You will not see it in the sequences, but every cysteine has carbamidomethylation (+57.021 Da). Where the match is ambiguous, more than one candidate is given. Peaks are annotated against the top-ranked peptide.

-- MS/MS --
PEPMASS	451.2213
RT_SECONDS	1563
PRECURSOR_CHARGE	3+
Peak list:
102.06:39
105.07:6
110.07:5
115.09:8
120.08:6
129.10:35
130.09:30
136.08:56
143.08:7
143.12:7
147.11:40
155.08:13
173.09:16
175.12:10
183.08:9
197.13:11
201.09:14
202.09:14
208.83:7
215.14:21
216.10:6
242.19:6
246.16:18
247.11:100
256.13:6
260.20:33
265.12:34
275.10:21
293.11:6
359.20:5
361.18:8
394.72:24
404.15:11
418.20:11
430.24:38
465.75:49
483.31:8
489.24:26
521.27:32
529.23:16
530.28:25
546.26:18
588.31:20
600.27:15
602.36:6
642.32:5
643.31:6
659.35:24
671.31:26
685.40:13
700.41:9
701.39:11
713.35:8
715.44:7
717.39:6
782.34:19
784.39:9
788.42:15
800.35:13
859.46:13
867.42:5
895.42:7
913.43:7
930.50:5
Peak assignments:
mz,ion
147.11,y_1 +K
260.20,y_2 +I
602.36,y_5 +RGE
717.39,y_6 +D
359.20,y_6(2+)
788.42,y_7 +A
394.72,y_7(2+)
859.46,y_8 +A
430.24,y_8(2+)
930.50,y_9 +A
465.75,y_9(2+)
530.28,y_10(2+) +E
293.11,b_2 +EY
129.10,y_1-H2O
130.09,y_1-NH3
242.19,y_2-H2O
521.27,y_10-H2O(2+)
275.10,b_2-H2O
404.15,b_3-H2O
102.06,a_1
265.12,a_2
115.09,internal AA-CO
143.08,internal AA
136.08,Imm-Y
Sequence: EYEAAADRGEIK (very strong)
Calculated monoisotopic mass: 1350.6416 Da
Explained intensity: 49%
Backbone bonds with an ion: 8 of 11
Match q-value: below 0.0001
Organism: Amycolatopsis mediterranei
Probably co-isolated: EALVQDAR [z=2] - y_1 175.12, b_2 201.09, y_2 246.16, y_3 361.18, y_4 489.24, y_5 588.31, y_6 701.39

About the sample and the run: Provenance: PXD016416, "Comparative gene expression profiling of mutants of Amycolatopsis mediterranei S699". Sample: Amycolatopsis mediterranei S699. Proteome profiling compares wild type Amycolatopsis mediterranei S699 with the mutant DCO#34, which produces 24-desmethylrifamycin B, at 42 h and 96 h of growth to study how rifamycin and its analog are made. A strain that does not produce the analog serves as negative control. The protein sample was treated with trypsin for digestion. Instrument of acquisition: Q Exactive.